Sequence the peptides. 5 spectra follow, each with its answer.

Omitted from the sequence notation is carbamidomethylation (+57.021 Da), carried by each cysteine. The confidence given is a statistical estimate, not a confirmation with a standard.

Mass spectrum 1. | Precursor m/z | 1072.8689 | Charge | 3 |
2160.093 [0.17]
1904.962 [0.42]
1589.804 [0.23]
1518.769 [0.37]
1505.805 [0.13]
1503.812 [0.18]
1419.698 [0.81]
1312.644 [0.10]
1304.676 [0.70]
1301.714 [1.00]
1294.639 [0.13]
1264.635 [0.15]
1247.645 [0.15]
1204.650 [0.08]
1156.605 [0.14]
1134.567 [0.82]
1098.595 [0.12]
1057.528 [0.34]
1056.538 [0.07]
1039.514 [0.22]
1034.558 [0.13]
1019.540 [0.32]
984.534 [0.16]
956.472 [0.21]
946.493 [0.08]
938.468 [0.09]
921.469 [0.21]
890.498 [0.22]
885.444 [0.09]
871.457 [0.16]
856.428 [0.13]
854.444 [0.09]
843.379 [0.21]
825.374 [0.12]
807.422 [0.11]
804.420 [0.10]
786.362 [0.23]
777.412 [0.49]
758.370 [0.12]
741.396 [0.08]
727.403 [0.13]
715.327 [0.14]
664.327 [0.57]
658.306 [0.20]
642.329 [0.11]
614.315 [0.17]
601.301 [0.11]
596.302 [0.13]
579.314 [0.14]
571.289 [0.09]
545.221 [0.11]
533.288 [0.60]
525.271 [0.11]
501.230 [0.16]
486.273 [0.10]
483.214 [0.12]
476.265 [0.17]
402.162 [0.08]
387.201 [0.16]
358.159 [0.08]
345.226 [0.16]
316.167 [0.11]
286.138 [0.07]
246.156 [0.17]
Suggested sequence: ADAESALGAGITPSAPAFAVDGIDELLMGMVAR (near certain, 99%)
Bonds covered: 22 of 32; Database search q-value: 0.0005; Taxon: Streptomyces rimosus
Peak identities:
2160.093 [0.17] y21
1904.962 [0.42] y18
1589.804 [0.23] y15
1518.769 [0.37] y14
1505.805 [0.13] unknown
1503.812 [0.18] unknown
1419.698 [0.81] y13
1312.644 [0.10] b15
1304.676 [0.70] y12
1301.714 [1.00] unknown
1294.639 [0.13] b15-H2O
1264.635 [0.15] unknown
1247.645 [0.15] y11
1204.650 [0.08] unknown
1156.605 [0.14] unknown
1134.567 [0.82] y10
1098.595 [0.12] unknown
1057.528 [0.34] b12
1056.538 [0.07] unknown
1039.514 [0.22] b12-H2O
1034.558 [0.13] unknown
1019.540 [0.32] y9
984.534 [0.16] unknown
956.472 [0.21] b11
946.493 [0.08] unknown
938.468 [0.09] b11-H2O
921.469 [0.21] unknown
890.498 [0.22] y8
885.444 [0.09] unknown
871.457 [0.16] unknown
856.428 [0.13] unknown
854.444 [0.09] unknown
843.379 [0.21] b10
825.374 [0.12] b10-H2O
807.422 [0.11] unknown
804.420 [0.10] unknown
786.362 [0.23] b9
777.412 [0.49] y7
758.370 [0.12] a9
741.396 [0.08] unknown
727.403 [0.13] unknown
715.327 [0.14] b8
664.327 [0.57] y6
658.306 [0.20] b7
642.329 [0.11] unknown
614.315 [0.17] unknown
601.301 [0.11] internal-PAFAVD
596.302 [0.13] unknown
579.314 [0.14] unknown
571.289 [0.09] internal-PSAPAF
545.221 [0.11] b6
533.288 [0.60] y5
525.271 [0.11] unknown
501.230 [0.16] unknown
486.273 [0.10] internal-PAFAV
483.214 [0.12] unknown
476.265 [0.17] y4
402.162 [0.08] unknown
387.201 [0.16] internal-APAF
358.159 [0.08] internal-IDE
345.226 [0.16] y3
316.167 [0.11] internal-PAF
286.138 [0.07] internal-TPS
246.156 [0.17] y2

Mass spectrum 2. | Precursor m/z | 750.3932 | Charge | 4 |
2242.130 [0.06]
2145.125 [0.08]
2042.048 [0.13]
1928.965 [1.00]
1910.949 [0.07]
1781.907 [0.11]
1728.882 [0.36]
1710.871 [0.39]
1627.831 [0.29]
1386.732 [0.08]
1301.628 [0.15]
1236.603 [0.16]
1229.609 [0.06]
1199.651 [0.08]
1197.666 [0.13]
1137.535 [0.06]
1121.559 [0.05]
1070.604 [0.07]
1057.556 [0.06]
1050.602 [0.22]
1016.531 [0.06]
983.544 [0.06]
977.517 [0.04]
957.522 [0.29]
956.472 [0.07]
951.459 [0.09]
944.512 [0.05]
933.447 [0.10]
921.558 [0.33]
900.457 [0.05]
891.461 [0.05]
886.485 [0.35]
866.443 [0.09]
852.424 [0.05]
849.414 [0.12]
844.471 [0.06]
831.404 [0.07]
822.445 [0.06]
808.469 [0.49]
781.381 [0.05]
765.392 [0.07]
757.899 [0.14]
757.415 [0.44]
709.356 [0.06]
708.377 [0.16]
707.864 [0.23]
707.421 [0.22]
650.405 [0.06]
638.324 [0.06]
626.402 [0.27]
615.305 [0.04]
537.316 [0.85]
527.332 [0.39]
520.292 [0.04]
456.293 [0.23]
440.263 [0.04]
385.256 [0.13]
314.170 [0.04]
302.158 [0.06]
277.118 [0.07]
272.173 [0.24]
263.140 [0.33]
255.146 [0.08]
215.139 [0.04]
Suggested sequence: ATAHGSIALGHNGNLVNTAELAEMVAALPR (near certain, 99%)
Bonds covered: 18 of 29; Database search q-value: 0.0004; Taxon: Streptomyces rimosus
Peak identities:
2242.130 [0.06] b23
2145.125 [0.08] unknown
2042.048 [0.13] b21
1928.965 [1.00] b20
1910.949 [0.07] b20-H2O
1781.907 [0.11] b19-H2O
1728.882 [0.36] b18
1710.871 [0.39] b18-H2O
1627.831 [0.29] b17
1386.732 [0.08] unknown
1301.628 [0.15] b14
1236.603 [0.16] b25^2+
1229.609 [0.06] unknown
1199.651 [0.08] y11
1197.666 [0.13] unknown
1137.535 [0.06] unknown
1121.559 [0.05] b23^2+
1070.604 [0.07] y10
1057.556 [0.06] unknown
1050.602 [0.22] unknown
1016.531 [0.06] b11
983.544 [0.06] unknown
977.517 [0.04] unknown
957.522 [0.29] y9
956.472 [0.07] b20-NH3^2+
951.459 [0.09] unknown
944.512 [0.05] unknown
933.447 [0.10] unknown
921.558 [0.33] unknown
900.457 [0.05] b19^2+
891.461 [0.05] b19-H2O^2+
886.485 [0.35] y8
866.443 [0.09] unknown
852.424 [0.05] unknown
849.414 [0.12] unknown
844.471 [0.06] unknown
831.404 [0.07] unknown
822.445 [0.06] b9
808.469 [0.49] unknown
781.381 [0.05] unknown
765.392 [0.07] unknown
757.899 [0.14] unknown
757.415 [0.44] unknown
709.356 [0.06] b8
708.377 [0.16] unknown
707.864 [0.23] b15^2+
707.421 [0.22] unknown
650.405 [0.06] unknown
638.324 [0.06] b7
626.402 [0.27] y6
615.305 [0.04] unknown
537.316 [0.85] unknown
527.332 [0.39] y5
520.292 [0.04] unknown
456.293 [0.23] y4
440.263 [0.04] unknown
385.256 [0.13] y3
314.170 [0.04] internal-AEL
302.158 [0.06] unknown
277.118 [0.07] unknown
272.173 [0.24] y2
263.140 [0.33] unknown
255.146 [0.08] y2-NH3
215.139 [0.04] unknown

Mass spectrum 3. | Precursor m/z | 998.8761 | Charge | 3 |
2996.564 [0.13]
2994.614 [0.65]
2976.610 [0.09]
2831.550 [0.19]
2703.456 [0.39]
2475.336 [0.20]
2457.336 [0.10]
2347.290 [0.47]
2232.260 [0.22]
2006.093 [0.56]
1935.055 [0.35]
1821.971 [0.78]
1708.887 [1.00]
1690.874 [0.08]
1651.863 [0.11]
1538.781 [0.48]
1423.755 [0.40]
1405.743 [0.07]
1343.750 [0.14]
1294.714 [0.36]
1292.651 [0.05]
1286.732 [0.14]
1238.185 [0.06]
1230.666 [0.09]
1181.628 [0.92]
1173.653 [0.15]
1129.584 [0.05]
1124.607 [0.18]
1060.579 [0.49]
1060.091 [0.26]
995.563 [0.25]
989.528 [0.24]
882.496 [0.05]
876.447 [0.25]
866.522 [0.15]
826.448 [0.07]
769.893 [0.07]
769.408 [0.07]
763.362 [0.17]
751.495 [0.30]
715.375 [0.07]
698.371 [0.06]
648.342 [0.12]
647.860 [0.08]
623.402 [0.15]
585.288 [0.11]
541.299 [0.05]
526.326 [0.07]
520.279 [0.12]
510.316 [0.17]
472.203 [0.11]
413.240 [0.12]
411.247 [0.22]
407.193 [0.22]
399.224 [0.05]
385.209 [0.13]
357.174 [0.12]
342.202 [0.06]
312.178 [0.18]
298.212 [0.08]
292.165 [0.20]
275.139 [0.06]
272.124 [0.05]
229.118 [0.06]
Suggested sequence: YKDLQDIIAILGIDELGEEDKLVVHR (near certain, 99%)
Bonds covered: 24 of 25; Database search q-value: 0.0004; Taxon: Streptomyces rimosus
Peak identities:
2996.564 [0.13] unknown
2994.614 [0.65] p
2976.610 [0.09] unknown
2831.550 [0.19] y25
2703.456 [0.39] y24
2475.336 [0.20] y22
2457.336 [0.10] y22-H2O
2347.290 [0.47] y21
2232.260 [0.22] y20
2006.093 [0.56] y18
1935.055 [0.35] y17
1821.971 [0.78] y16
1708.887 [1.00] y15
1690.874 [0.08] y15-H2O
1651.863 [0.11] y14
1538.781 [0.48] y13
1423.755 [0.40] y12
1405.743 [0.07] y12-H2O
1343.750 [0.14] b12
1294.714 [0.36] y11
1292.651 [0.05] unknown
1286.732 [0.14] b11
1238.185 [0.06] y22^2+
1230.666 [0.09] unknown
1181.628 [0.92] y10
1173.653 [0.15] b10
1129.584 [0.05] unknown
1124.607 [0.18] y9
1060.579 [0.49] unknown
1060.091 [0.26] y19^2+
995.563 [0.25] y8
989.528 [0.24] b8
882.496 [0.05] unknown
876.447 [0.25] b7
866.522 [0.15] y7
826.448 [0.07] unknown
769.893 [0.07] y13^2+
769.408 [0.07] unknown
763.362 [0.17] b6
751.495 [0.30] y6
715.375 [0.07] unknown
698.371 [0.06] unknown
648.342 [0.12] b5
647.860 [0.08] y11^2+
623.402 [0.15] y5
585.288 [0.11] unknown
541.299 [0.05] unknown
526.326 [0.07] unknown
520.279 [0.12] b4
510.316 [0.17] y4
472.203 [0.11] internal-DLQD
413.240 [0.12] internal-DIIA
411.247 [0.22] y3
407.193 [0.22] b3
399.224 [0.05] internal-LGID
385.209 [0.13] unknown
357.174 [0.12] unknown
342.202 [0.06] internal-DII
312.178 [0.18] y2
298.212 [0.08] internal-IIA
292.165 [0.20] b2
275.139 [0.06] b2-NH3
272.124 [0.05] unknown
229.118 [0.06] internal-DL

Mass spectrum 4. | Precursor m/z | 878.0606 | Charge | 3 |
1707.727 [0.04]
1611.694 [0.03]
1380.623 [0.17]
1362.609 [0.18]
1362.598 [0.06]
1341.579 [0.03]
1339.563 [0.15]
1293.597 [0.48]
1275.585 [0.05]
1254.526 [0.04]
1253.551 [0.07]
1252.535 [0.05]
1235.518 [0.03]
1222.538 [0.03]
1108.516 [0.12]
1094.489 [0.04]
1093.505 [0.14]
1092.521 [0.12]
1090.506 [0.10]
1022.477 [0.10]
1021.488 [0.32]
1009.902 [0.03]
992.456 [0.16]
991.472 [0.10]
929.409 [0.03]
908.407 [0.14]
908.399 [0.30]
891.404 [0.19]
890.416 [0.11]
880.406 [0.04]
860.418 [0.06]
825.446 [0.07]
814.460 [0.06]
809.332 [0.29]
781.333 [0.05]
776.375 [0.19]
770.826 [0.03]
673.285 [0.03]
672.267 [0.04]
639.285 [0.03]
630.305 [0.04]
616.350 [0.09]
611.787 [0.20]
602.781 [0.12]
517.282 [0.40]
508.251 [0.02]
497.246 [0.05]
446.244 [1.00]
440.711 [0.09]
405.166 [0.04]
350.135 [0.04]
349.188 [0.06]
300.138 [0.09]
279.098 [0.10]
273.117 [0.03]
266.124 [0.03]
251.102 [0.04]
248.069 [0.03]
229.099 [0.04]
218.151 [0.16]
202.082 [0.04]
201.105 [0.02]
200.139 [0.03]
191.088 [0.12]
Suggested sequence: YDAANHHVISNASCTTNCVAPMAK (near certain, 99%)
Bonds covered: 19 of 23; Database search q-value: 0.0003; Taxon: Streptomyces rimosus
Peak identities:
1707.727 [0.04] y16-NH3
1611.694 [0.03] y15
1380.623 [0.17] b13
1362.609 [0.18] b13-H2O
1362.598 [0.06] unknown
1341.579 [0.03] unknown
1339.563 [0.15] y12
1293.597 [0.48] b12
1275.585 [0.05] b12-H2O
1254.526 [0.04] unknown
1253.551 [0.07] unknown
1252.535 [0.05] y11
1235.518 [0.03] y11-NH3
1222.538 [0.03] b11
1108.516 [0.12] b10
1094.489 [0.04] unknown
1093.505 [0.14] unknown
1092.521 [0.12] y10
1090.506 [0.10] b10-H2O
1022.477 [0.10] unknown
1021.488 [0.32] b9
1009.902 [0.03] unknown
992.456 [0.16] unknown
991.472 [0.10] y9
929.409 [0.03] unknown
908.407 [0.14] unknown
908.399 [0.30] b8
891.404 [0.19] unknown
890.416 [0.11] y8
880.406 [0.04] a8
860.418 [0.06] unknown
825.446 [0.07] unknown
814.460 [0.06] unknown
809.332 [0.29] b7
781.333 [0.05] a7
776.375 [0.19] y7
770.826 [0.03] b14^2+
673.285 [0.03] unknown
672.267 [0.04] b6
639.285 [0.03] unknown
630.305 [0.04] unknown
616.350 [0.09] y6
611.787 [0.20] b11^2+
602.781 [0.12] b11-H2O^2+
517.282 [0.40] y5
508.251 [0.02] unknown
497.246 [0.05] unknown
446.244 [1.00] y4
440.711 [0.09] unknown
405.166 [0.04] b7^2+
350.135 [0.04] b3
349.188 [0.06] y3
300.138 [0.09] internal-APM
279.098 [0.10] b2
273.117 [0.03] internal-SNA
266.124 [0.03] unknown
251.102 [0.04] a2
248.069 [0.03] internal-SC
229.099 [0.04] internal-PM
218.151 [0.16] y2
202.082 [0.04] internal-SN
201.105 [0.02] internal-PM-CO
200.139 [0.03] y2-H2O
191.088 [0.12] unknown

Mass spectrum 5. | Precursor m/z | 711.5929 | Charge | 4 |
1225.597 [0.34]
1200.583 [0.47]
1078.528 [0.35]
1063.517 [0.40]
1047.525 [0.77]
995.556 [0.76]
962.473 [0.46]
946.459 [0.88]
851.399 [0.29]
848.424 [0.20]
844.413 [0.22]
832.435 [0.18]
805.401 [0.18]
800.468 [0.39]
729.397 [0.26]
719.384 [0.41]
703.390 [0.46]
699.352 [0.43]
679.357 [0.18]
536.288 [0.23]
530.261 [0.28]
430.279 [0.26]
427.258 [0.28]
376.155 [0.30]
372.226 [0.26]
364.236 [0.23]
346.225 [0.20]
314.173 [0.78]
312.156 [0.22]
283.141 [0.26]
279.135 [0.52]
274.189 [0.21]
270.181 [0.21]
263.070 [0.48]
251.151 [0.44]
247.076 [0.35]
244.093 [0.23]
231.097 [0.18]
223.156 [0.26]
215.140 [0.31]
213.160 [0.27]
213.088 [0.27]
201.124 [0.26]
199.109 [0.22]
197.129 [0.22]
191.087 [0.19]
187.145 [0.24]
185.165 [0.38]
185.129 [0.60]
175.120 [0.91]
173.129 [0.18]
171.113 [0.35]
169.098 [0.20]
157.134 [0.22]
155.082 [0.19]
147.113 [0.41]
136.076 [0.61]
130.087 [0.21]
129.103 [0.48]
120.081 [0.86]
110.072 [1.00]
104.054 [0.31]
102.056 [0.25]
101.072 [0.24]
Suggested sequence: VLHDAYPDLNEASAFDQIDKAPEER (very likely, 90%)
Bonds covered: 8 of 24; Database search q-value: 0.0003; Taxon: Streptomyces rimosus
Peak identities:
1225.597 [0.34] unknown
1200.583 [0.47] y10
1078.528 [0.35] unknown
1063.517 [0.40] unknown
1047.525 [0.77] unknown
995.556 [0.76] unknown
962.473 [0.46] unknown
946.459 [0.88] unknown
851.399 [0.29] unknown
848.424 [0.20] unknown
844.413 [0.22] y7
832.435 [0.18] unknown
805.401 [0.18] unknown
800.468 [0.39] unknown
729.397 [0.26] y6
719.384 [0.41] unknown
703.390 [0.46] unknown
699.352 [0.43] b6
679.357 [0.18] unknown
536.288 [0.23] b5
530.261 [0.28] y4
430.279 [0.26] unknown
427.258 [0.28] unknown
376.155 [0.30] internal-YPD
372.226 [0.26] unknown
364.236 [0.23] unknown
346.225 [0.20] unknown
314.173 [0.78] unknown
312.156 [0.22] unknown
283.141 [0.26] unknown
279.135 [0.52] unknown
274.189 [0.21] unknown
270.181 [0.21] unknown
263.070 [0.48] unknown
251.151 [0.44] unknown
247.076 [0.35] unknown
244.093 [0.23] unknown
231.097 [0.18] unknown
223.156 [0.26] unknown
215.140 [0.31] unknown
213.160 [0.27] b2
213.088 [0.27] unknown
201.124 [0.26] unknown
199.109 [0.22] unknown
197.129 [0.22] unknown
191.087 [0.19] unknown
187.145 [0.24] unknown
185.165 [0.38] a2
185.129 [0.60] unknown
175.120 [0.91] y1
173.129 [0.18] unknown
171.113 [0.35] unknown
169.098 [0.20] unknown
157.134 [0.22] unknown
155.082 [0.19] unknown
147.113 [0.41] unknown
136.076 [0.61] immonium Y
130.087 [0.21] unknown
129.103 [0.48] unknown
120.081 [0.86] immonium F
110.072 [1.00] immonium H
104.054 [0.31] unknown
102.056 [0.25] immonium E
101.072 [0.24] immonium Q

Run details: The sample under study is from Streptomyces rimosus subsp. rimosus. Proteolysis was carried out with trypsin. Spectra from Q Exactive HF. Processing: isotope clusters collapsed and converted to charge 1; other peaks left as measured.